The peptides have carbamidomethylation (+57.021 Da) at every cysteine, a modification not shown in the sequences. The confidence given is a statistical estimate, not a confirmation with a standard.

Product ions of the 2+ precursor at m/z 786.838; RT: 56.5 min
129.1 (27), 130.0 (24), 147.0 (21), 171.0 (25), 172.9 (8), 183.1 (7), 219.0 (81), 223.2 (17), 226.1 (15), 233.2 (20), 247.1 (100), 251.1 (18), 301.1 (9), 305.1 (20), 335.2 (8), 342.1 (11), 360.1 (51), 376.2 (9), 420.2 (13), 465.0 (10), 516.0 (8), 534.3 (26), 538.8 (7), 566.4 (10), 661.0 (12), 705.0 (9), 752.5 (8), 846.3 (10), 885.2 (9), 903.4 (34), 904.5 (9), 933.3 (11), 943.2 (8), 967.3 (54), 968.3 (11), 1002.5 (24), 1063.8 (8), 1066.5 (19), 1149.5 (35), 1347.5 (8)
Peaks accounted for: 147.0 -> y1 +K, 305.1 -> y3 +GT, 420.2 -> y4 +D, 534.3 -> y5 +N, 967.3 -> y9, 1066.5 -> y10 +V, 247.1 -> b2 +DM, 360.1 -> b3 +I, 129.1 -> y1-H2O, 342.1 -> b3-H2O, 219.0 -> a2, 968.3 -> y9+i
Top candidate: DMIFVGNM[Oxidation]DNDGTK
Est. probability: 99%
Mods: oxidation on M8 | Formula: C64H101N17O25S2 | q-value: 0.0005 | Protein: Milk fat globule EGF and factor V/VIII domain-containing b (mfge8b, A0A2R8QFX4) | Residues: 263-276 | Protein's organism: Danio rerio | Residues the ladder does not order: D1-M2, G6-D9, G12-T13

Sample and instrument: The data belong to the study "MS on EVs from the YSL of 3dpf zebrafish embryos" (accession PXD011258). This sample is of Danio rerio origin. Protease used: trypsin. Acquisition details: instrument LTQ Orbitrap, fragmentation HCD. MS2 resolution: low (0.5 m/z tolerance).